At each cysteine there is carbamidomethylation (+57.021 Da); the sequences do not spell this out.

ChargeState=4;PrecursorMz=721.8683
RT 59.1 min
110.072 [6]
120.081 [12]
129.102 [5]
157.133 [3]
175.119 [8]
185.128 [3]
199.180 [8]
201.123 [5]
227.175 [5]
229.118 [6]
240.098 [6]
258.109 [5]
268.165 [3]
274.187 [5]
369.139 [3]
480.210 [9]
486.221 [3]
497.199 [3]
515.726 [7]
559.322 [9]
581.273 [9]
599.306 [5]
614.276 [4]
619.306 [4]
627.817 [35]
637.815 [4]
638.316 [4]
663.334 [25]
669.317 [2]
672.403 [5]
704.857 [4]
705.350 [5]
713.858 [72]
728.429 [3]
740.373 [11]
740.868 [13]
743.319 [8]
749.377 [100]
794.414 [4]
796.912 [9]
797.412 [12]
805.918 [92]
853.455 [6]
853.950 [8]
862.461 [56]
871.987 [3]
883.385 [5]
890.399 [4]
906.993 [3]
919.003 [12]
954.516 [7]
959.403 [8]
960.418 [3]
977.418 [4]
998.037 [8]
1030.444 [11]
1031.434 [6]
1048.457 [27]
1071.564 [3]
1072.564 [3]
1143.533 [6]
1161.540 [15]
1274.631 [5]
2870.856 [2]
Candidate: LDEQQEFSAIILATAGLQRMGWHNR
How sure: 99%
Other candidates: none
Formula: C126H198N38O38S; Monoisotopic mass: 2883.4450 Da; Precursor error: -0.3 ppm; Bonds covered: 16 of 24; Protein: Porphobilinogen deaminase (HMBS, P08397); Position in protein: 177-201; Observed mass: 2883.444 Da; Residues whose order the peaks leave open: L1-D2, E3-Q4, L17-M20, G21-N24
Explained peaks: 110.072 = H immonium, 120.081 = F immonium, 157.133 = internal AI-CO, 175.119 = y1+, 185.128 = internal AI, 199.180 = internal II-CO, 201.123 = a2+, 227.175 = internal II, 229.118 = b2+, 240.098 = internal EQ-H2O, 258.109 = internal EQ, 486.221 = b4+, 599.306 = y9++, 614.276 = b5+, 619.306 = y10-NH3++, 627.817 = y10++, 663.334 = y11++, 669.317 = y5+, 704.857 = y12-H2O++, 705.350 = y12-NH3++, 713.858 = y12++, 740.373 = y13-H2O++, 740.868 = y13-NH3++, 743.319 = b6+, 749.377 = y13++, 796.912 = y14-H2O++, 797.412 = y14-NH3++, 805.918 = y14++, 853.455 = y15-H2O++, 853.950 = y15-NH3++, 862.461 = y15++, 919.003 = y16++, 954.516 = y17++, 959.403 = b8-H2O+, 977.418 = b8+, 998.037 = y18++, 1030.444 = b9-H2O+, 1031.434 = b9-NH3+, 1048.457 = b9+, 1071.564 = y19++, 1143.533 = b10-H2O+, 1161.540 = b10+, 1274.631 = b11+

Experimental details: Origin (species): Homo sapiens. Protease used: trypsin. The experiment used HCD for fragmentation.